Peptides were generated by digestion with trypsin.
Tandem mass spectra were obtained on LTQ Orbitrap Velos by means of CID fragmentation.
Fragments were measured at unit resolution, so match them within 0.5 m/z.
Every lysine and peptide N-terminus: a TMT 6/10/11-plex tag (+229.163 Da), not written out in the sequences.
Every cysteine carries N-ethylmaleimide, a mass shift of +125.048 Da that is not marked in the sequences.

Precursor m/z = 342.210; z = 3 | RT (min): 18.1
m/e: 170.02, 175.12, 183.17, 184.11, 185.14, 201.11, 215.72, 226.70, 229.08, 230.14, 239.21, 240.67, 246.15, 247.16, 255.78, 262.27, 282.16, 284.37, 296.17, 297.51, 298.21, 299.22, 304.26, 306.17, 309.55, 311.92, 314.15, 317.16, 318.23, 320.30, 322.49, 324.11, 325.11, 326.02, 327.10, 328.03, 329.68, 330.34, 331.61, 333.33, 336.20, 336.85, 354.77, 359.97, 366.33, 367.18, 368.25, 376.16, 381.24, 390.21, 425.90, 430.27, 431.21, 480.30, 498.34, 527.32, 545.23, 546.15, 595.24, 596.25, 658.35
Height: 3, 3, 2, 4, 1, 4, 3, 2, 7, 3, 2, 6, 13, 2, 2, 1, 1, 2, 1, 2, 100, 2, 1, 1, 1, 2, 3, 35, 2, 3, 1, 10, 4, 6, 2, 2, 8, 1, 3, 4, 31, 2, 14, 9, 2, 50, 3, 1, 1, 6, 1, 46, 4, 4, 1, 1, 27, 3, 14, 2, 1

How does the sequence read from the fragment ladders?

The precursor ion at m/z 342.210 carries charge 3+, so its neutral mass is 1023.608 Da.

y series, read from the C-terminus, beginning at water plus a proton (19.018):
y1 175.12: +156.10 = R
y2 246.15: +71.03 = A
y3 317.16: +71.01 = A
y4 430.27: +113.11 = L/I
y5 545.23: +114.96 = D
Mass difference, last y ion to MH+: 479.39 = a gap consistent with H + L/I, or S + Y, after taking off the terminal +229.16

b ions read from the N-terminal end; the starting point is a proton (1.007):
b1 367.18: +366.17 = H with the terminal +229.16
b2 480.30: +113.12 = L/I
b3 595.24: +114.94 = D

HLDLAAR is the matched peptide, and its calculated mass is 1023.603 Da. The ladders do not distinguish L from I.

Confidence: very strong, 99%
Peaks accounted for: 298.21 is b3²⁺ | 367.18 is b1 | 430.27 is y4 | 317.16 is y3 | 336.20 is prec-H2O³⁺ | 545.23 is y5 | 595.24 is b3 | 354.77 is b4²⁺ | 246.15 is y2 | 329.68 is y6²⁺ | 229.08 is y2-NH3 | 240.67 is b2²⁺ | 390.21 is b5²⁺ | 431.21 is y4 13C | 184.11 is b1²⁺ | 480.30 is b2 | 546.15 is y5 13C | 175.12 is y1 | 368.25 is b1 13C | 215.72 is y4²⁺ | 596.25 is b3 13C